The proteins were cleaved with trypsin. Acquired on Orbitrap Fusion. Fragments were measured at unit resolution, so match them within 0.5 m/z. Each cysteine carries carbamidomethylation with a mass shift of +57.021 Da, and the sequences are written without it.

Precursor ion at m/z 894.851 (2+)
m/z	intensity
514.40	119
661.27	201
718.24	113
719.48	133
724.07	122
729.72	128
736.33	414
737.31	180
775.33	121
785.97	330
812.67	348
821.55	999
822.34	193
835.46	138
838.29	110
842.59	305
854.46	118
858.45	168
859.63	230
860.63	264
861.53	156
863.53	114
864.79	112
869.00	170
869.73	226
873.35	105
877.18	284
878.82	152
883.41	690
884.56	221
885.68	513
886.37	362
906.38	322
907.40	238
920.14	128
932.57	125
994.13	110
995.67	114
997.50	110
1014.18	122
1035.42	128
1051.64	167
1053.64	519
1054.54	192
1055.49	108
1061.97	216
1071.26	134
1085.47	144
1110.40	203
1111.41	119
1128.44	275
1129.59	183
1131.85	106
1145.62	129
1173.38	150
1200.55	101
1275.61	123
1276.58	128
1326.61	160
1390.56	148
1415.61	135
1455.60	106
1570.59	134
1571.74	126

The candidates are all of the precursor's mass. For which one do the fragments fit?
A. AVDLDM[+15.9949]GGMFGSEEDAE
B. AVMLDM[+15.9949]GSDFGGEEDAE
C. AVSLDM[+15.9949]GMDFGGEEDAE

AVDLDM[+15.9949]GGMFGSEEDAE, listed as A.

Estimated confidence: near certain
Interpreted peaks: 514.40 b5; 661.27 b6; 718.24 b7 or y7-H2O; 736.33 y7; 737.31 y7 isotope; 775.33 b8; 883.41 y8; 884.56 y8 isotope; 885.68 parent-H2O^2+; 906.38 b9; 907.40 b9 isotope; 1035.42 b10-H2O; 1053.64 b10; 1054.54 b10 isotope; 1110.40 b11 or y11-H2O; 1128.44 y11; 1129.59 y11 isotope; 1275.61 y12; 1326.61 b13; 1390.56 y13; 1455.60 b14; 1570.59 b15; 1571.74 b15 isotope